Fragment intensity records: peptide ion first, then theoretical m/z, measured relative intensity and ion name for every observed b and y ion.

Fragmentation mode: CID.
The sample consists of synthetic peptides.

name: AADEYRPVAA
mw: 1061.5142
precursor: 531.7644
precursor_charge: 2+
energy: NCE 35
mz_array: [487.241, 902.437, 706.315, 676.378, 513.314, 920.447, 357.213, 460.727, 451.722, 387.151, 805.420, 550.214, 258.108, 496.246, 161.092, 973.474, 402.188, 803.368]
intensity_array: [100, 40, 39, 37, 36, 26, 25, 19, 18, 12, 12, 10, 8, 7, 6, 4, 2, 1]
annotation: ["b9(2+)", "b8", "b6", "y6", "y5", "y8", "y4", "y8(2+)", "b8(2+)", "b4", "y7", "b5", "b3", "y9(2+)", "y2", "b9", "b7(2+)", "b7"]

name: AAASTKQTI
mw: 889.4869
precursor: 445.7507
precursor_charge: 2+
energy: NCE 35
mz_array: [759.400, 748.420, 380.203, 677.383, 658.352, 590.351, 233.150, 374.714, 143.081, 301.151, 489.303, 132.102, 214.119, 402.198, 410.232]
intensity_array: [100, 90, 70, 70, 60, 50, 40, 40, 30, 30, 30, 20, 20, 20, 10]
annotation: ["b8", "y7", "b8(2+)", "y6", "b7", "y5", "y2", "y7(2+)", "b2", "b4", "y4", "y1", "b3", "b5", "y8(2+)"]

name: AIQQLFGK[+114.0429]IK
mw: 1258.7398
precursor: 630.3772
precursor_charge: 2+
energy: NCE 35
mz_array: [706.425, 559.356, 538.317, 554.330, 819.509, 947.567, 1113.641, 701.398, 353.716, 441.246, 1000.557, 502.335, 260.197, 313.187, 594.859, 557.324, 1075.626, 758.420, 500.782, 474.287, 185.128, 410.258]
intensity_array: [100, 67, 46, 43, 31, 29, 25, 21, 20, 19, 18, 16, 14, 13, 12, 9, 8, 7, 5, 3, 2, 2]
annotation: ["y5", "y4", "y8(2+)", "b5", "y6", "y7", "b9", "b6", "y5(2+)", "b4", "b8", "y3", "y2", "b3", "y9(2+)", "b9(2+)", "y8", "b7", "b8(2+)", "y7(2+)", "b2", "y6(2+)"]

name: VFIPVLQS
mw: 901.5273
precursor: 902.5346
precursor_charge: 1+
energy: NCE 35
mz_array: [543.314, 797.492, 669.433, 556.349, 656.398, 347.193, 360.228, 457.281, 803.466]
intensity_array: [100, 43, 27, 15, 13, 2, 2, 2, 1]
annotation: ["y5", "b7", "b6", "b5", "y6", "y3", "b3", "b4", "y7"]

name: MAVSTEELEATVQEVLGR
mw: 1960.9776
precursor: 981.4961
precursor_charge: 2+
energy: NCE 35
mz_array: [972.547, 901.510, 701.394, 1101.590, 1730.852, 800.462, 1061.482, 1214.674, 573.336, 1617.768, 861.402, 1343.717, 1162.530, 345.224, 444.293, 1518.699, 1261.598, 748.318, 1389.657, 1472.759, 990.445, 1573.807, 1660.839, 1787.873, 880.457, 619.276, 787.407, 830.923, 915.976, 672.362, 389.185, 607.841, 736.883, 302.153, 490.233, 551.299]
intensity_array: [100, 82, 74, 74, 56, 53, 39, 33, 30, 29, 27, 24, 20, 19, 16, 14, 12, 11, 11, 11, 10, 7, 7, 7, 6, 5, 5, 5, 5, 3, 2, 2, 2, 1, 1, 1]
annotation: ["y9", "y8", "y6", "y10", "b16", "y7", "b10", "y11", "y5", "b15", "b8", "y12", "b11", "y3", "y4", "b14", "b12", "b7", "b13", "y13", "b9", "y14", "y15", "b17", "y16(2+)", "b6", "y14(2+)", "y15(2+)", "y17(2+)", "y12(2+)", "b4", "y11(2+)", "y13(2+)", "b3", "b5", "y10(2+)"]

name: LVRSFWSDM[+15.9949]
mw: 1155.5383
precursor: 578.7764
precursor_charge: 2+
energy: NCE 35
mz_array: [554.192, 789.441, 991.500, 603.361, 368.112, 213.160, 369.261, 876.473, 944.393, 166.053, 281.080, 472.700, 496.253, 788.292, 522.234]
intensity_array: [100, 83, 83, 50, 42, 25, 25, 25, 25, 17, 17, 17, 17, 17, 8]
annotation: ["y4", "b6", "b8", "b5", "y3", "b2", "b3", "b7", "y7", "y1", "y2", "y7(2+)", "b8(2+)", "y6", "y8(2+)"]

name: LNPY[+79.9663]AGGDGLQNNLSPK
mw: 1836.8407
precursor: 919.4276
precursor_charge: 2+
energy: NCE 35
mz_array: [805.864, 1199.601, 970.532, 868.324, 1270.639, 639.254, 800.426, 862.886, 331.198, 672.367, 1038.429, 1507.658, 1594.690, 568.217, 696.275, 1142.580, 1166.488, 1280.531]
intensity_array: [100, 6, 5, 4, 4, 3, 3, 3, 2, 2, 2, 2, 2, 1, 1, 1, 1, 1]
annotation: ["y15(2+)", "y12", "y9", "b8", "y13", "b5", "y7", "y16(2+)", "y3", "y6", "b10", "b14", "b15", "b4", "b6", "y11", "b11", "b12"]

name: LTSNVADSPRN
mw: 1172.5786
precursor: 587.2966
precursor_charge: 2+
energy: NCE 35
mz_array: [659.311, 473.247, 515.282, 386.215, 521.270, 959.454, 701.346, 480.231, 530.755, 758.379, 788.378, 215.139, 872.422, 416.214, 289.162, 436.715, 1041.532]
intensity_array: [100, 59, 36, 29, 23, 19, 18, 17, 10, 9, 8, 7, 6, 5, 2, 2, 2]
annotation: ["y6", "y4", "b5", "y3", "b10(2+)", "y9", "b7", "y9(2+)", "y10(2+)", "y7", "b8", "b2", "y8", "b4", "y2", "y8(2+)", "b10"]